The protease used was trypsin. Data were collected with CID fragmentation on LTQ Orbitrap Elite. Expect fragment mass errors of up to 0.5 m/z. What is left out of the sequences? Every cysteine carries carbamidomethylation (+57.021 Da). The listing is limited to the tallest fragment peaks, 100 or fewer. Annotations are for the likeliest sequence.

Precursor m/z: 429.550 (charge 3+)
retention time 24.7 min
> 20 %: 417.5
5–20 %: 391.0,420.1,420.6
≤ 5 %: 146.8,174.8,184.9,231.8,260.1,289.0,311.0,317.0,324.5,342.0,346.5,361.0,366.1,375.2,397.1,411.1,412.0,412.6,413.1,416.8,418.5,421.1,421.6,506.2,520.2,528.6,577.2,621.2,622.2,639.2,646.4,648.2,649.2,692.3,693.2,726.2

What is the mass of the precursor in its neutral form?
The expression (m/z − 1.00728) × 3 evaluates to 1285.628 Da.

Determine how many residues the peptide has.
The peptide has 12 residues.

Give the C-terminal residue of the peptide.
Lysine [K].

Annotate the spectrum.
391.0 y(3) +PFK, 621.2 y(5) +TE, 311.0 y(5)^2, 692.3 y(6) +A, 506.2 b(5)-H2O, 577.2 b(6)-H2O, 289.0 b(6)-H2O^2, 648.2 b(7)-H2O, 375.2 b(8)-H2O^2, 397.1 a(4), 622.2 y(5) iso1, 649.2 b(7)-H2O iso1, 693.2 y(6) iso1

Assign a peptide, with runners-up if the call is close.
ETGHVAATEPFK
Match probability: 99%

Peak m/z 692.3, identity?
Ion: y(6). m/z: 692.3. Corresponds to the last 6 residues (ATEPFK), charge 1+.

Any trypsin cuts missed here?
There are none.

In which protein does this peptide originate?
Leucine--tRNA ligase (leuS, B5ZV40, Rhizobium leguminosarum), residues 565 to 576 (shared; other genes: 1).